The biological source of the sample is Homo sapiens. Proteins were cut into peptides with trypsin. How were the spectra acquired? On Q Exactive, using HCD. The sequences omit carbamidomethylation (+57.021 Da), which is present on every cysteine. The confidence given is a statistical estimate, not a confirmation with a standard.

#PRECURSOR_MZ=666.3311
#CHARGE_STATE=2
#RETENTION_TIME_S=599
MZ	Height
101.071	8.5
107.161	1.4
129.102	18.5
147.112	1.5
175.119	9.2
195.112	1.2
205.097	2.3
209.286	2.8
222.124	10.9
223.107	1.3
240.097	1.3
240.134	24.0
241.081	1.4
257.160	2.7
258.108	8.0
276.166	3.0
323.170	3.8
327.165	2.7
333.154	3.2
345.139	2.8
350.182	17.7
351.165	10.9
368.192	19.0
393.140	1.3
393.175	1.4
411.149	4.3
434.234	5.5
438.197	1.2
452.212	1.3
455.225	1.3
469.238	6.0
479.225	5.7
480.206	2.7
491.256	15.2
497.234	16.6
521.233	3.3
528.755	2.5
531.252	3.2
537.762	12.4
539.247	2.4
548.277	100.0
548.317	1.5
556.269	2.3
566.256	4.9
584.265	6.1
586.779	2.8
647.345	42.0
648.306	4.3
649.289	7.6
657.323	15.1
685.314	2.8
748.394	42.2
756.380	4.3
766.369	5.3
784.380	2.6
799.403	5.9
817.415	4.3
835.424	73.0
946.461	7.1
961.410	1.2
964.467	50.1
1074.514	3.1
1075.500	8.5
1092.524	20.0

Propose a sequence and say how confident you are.
(pyro)-QKQESTVGGGTTR
Confidence: 99%

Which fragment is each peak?
m/z 175.119: y1
m/z 276.166: y2
m/z 434.234: y4
m/z 491.256: y5
m/z 548.277: y6
m/z 647.345: y7
m/z 748.394: y8
m/z 835.424: y9
m/z 964.467: y10
m/z 1092.524: y11
m/z 240.134: b2
m/z 368.192: b3
m/z 497.234: b4
m/z 584.265: b5
m/z 685.314: b6
m/z 784.380: b7
m/z 528.755: b11++
m/z 531.252: y6-NH3
m/z 817.415: y9-H2O
m/z 946.461: y10-H2O
m/z 1074.514: y11-H2O
m/z 1075.500: y11-NH3
m/z 537.762: y11-H2O++
m/z 222.124: b2-H2O
m/z 223.107: b2-NH3
m/z 350.182: b3-H2O
m/z 351.165: b3-NH3
m/z 479.225: b4-H2O
m/z 480.206: b4-NH3
m/z 566.256: b5-H2O
m/z 766.369: b7-H2O
m/z 469.238: a4
m/z 556.269: a5
m/z 657.323: p-H2O++
m/z 240.097: int. QE-H2O
m/z 257.160: int. KQ
m/z 258.108: int. QE
m/z 345.139: int. QES
m/z 101.071: imm(Q)

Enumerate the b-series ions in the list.
b2, b3, b4, b5, b6, b7 and b11.

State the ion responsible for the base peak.
m/z 548.277, ion y6, the last 6 residues (GGGTTR), charge 1+.

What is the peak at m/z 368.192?
m/z 368.192 is b3: the first 3 residues (QKQ), charge 1+.